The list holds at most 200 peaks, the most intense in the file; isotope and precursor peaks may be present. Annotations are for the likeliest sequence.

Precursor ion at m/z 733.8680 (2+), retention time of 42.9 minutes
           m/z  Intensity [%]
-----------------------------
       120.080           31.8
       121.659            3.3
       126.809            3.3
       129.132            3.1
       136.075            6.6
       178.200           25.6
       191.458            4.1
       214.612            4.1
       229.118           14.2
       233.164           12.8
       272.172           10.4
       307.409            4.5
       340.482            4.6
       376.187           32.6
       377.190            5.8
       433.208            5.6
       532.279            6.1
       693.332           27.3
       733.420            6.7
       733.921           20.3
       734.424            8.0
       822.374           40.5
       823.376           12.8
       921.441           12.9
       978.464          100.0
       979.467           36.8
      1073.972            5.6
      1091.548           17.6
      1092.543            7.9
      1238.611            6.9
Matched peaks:
978.464,y9
822.374,y7
979.467,y9+i
376.187,b3
120.080,Imm-F
693.332,y6
1091.548,y10
229.118,b2
921.441,y8
823.376,y7+i
272.172,y2
1092.543,y10+i
1238.611,y11
136.075,Imm-Y
377.190,b3+i
433.208,DFIG internal
Top hit: LDFIGVEGSNYPR
Confidence: 99%
Modifications: none | Molecular formula: C66H99N17O21 | Theoretical neutral mass: 1465.7201 Da | Share of listed intensity explained: 77% | From protein: Ubiquitin associated protein 2-like (Ubap2l, A0A8I5ZUK2) | Position in protein: 247-259 | Residues the ladder does not order: L1-D2, G8-Y11, P12-R13

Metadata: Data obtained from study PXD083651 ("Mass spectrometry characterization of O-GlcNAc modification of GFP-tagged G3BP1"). Organisms in this study: Homo sapiens and Rattus norvegicus. The sample: strain: H9c2; material: cardiomyoblast cells, GFP-Trap eluate gel band; genotype: overexpression of human EGFP-G3BP1 (adenovirus); dose: MOI 50; time: 24 h after transduction; medium: DMEM with 10% fetal bovine serum; extract: GFP-Trap pull-down, in-gel trypsin digest; fraction: gel bands a-b (~79 kDa doublet). Proteolysis: trypsin. Spectra were recorded on Orbitrap Fusion Lumos using HCD fragmentation.